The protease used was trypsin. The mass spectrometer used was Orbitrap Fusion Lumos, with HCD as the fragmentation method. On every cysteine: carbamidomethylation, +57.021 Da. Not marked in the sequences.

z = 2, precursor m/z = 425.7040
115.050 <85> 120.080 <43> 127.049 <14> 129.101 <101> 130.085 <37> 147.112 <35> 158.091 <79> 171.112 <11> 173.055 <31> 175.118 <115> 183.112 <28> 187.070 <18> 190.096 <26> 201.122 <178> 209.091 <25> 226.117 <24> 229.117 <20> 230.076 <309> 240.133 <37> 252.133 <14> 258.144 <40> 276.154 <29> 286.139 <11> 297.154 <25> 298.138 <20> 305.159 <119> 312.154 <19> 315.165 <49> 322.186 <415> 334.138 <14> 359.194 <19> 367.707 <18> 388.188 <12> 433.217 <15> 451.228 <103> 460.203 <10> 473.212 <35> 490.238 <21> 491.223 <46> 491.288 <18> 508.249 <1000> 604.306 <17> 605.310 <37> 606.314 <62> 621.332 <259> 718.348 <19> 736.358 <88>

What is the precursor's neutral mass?
849.393 Da, which is the difference m/z − 1.00728 multiplied by 2.

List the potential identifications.
GGDLGEFR, almost certain

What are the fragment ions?
b2 = 115.05 | imm(F) = 120.08 | y1-NH3 = 158.09 | int(LG) = 171.11 | int(GD) = 173.06 | y1 = 175.12 | int(GE) = 187.07 | int(DL-CO) = 201.12 | int(DL) = 229.12 | b3 = 230.08 | int(GDL) = 286.14 | y2-NH3 = 305.16 | y2 = 322.19 | int(GEF) = 334.14 | y7-H2O 2+ = 388.19 | y3-H2O = 433.22 | y3 = 451.23 | y4-H2O = 490.24 | y4-NH3 = 491.22 | y4 = 508.25 | y5-NH3 = 604.31 | y5 = 621.33 | y6-H2O = 718.35 | y6 = 736.36

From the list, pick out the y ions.
y1, y2, y3, y4, y5 and y6.